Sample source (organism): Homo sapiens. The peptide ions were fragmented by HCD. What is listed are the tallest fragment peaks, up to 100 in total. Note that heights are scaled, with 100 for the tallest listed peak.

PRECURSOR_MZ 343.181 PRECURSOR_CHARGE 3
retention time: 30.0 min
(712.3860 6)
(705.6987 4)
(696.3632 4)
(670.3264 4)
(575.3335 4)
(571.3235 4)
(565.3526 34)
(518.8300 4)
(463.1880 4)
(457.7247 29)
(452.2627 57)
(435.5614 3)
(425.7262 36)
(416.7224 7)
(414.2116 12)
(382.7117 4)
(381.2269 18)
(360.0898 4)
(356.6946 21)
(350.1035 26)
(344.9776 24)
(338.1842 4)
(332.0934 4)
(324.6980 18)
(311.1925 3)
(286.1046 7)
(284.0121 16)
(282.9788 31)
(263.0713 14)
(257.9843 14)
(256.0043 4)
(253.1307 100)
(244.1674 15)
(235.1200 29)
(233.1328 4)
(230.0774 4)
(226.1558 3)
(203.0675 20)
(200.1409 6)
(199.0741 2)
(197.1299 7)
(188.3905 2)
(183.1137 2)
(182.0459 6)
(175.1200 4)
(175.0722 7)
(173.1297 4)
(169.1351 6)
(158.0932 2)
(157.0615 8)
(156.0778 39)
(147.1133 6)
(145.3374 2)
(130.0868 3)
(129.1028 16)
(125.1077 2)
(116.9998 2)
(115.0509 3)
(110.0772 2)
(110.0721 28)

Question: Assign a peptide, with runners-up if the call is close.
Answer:
  LSDM(+15.99)LAKPH | 99%

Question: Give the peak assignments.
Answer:
- 156.08: y1
- 253.13: y2
- 381.23: y3
- 452.26: y4
- 565.35: y5
- 712.39: y6
- 356.69: y6 2+
- 414.21: y7 2+
- 457.72: y8 2+
- 463.19: b4
- 235.12: y2-H2O
- 324.70: y6-CH4SO 2+
- 425.73: y8-CH4SO 2+
- 183.11: b2-H2O
- 173.13: a2
- 175.07: SD-CO internal
- 200.14: AK internal
- 203.07: SD internal
- 226.16: KP internal
- 263.07: DM(+15.99) internal
- 332.09: SDM(+15.99)-H2O internal
- 350.10: SDM(+15.99) internal
- 110.07: H immonium

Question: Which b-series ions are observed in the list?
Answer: b4.

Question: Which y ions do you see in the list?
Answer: y1, y2, y3, y4, y5, y6, y7 and y8.